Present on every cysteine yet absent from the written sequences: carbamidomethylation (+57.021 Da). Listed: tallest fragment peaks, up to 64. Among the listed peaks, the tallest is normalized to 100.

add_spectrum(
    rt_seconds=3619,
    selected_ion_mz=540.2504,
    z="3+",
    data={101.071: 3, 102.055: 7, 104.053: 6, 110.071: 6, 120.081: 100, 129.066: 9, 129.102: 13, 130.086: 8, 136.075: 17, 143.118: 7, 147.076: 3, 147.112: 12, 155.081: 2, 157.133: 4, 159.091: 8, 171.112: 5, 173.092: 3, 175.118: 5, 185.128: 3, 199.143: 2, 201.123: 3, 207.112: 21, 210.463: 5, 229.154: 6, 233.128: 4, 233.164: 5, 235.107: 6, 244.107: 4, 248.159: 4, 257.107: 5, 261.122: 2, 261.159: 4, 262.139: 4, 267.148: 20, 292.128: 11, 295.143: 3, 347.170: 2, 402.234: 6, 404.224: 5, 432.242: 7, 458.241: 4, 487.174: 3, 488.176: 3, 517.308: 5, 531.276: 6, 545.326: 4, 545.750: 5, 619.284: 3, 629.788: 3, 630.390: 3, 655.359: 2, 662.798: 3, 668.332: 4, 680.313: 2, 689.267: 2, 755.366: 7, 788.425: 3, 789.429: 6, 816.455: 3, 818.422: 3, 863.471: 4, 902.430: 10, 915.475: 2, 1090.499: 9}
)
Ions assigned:
Imm-E: 102.055
Imm-M: 104.053
Imm-H: 110.071
Imm-F: 120.081
y1-H2O: 129.102
y1-NH3: 130.086
y1: 147.112
internal GP: 155.081
internal FS-CO: 207.112
internal FS: 235.107
y2: 248.159
a2: 267.148
internal SFG: 292.128
b2: 295.143
y4: 402.234
y5: 531.276
y10 2+: 545.750
y11 2+: 619.284
y12 2+: 662.798
y6: 668.332
y7: 755.366
y8: 902.430
y10: 1090.499
Plausible peptides:
- FFSFGMFSHEGPTK (prob. 99%)
Molecular formula: C77H103N17O20S
Calculated mass: 1617.7286 Da
Backbone bonds with an ion: 10 of 13
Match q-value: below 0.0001

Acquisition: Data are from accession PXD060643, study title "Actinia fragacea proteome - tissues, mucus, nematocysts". Sample origin: Actinia fragacea. Sample conditions: material: nematocysts; extract: SDT buffer protein extract, trypsin digest. Protease used: trypsin. Analysis was carried out on Q Exactive HF.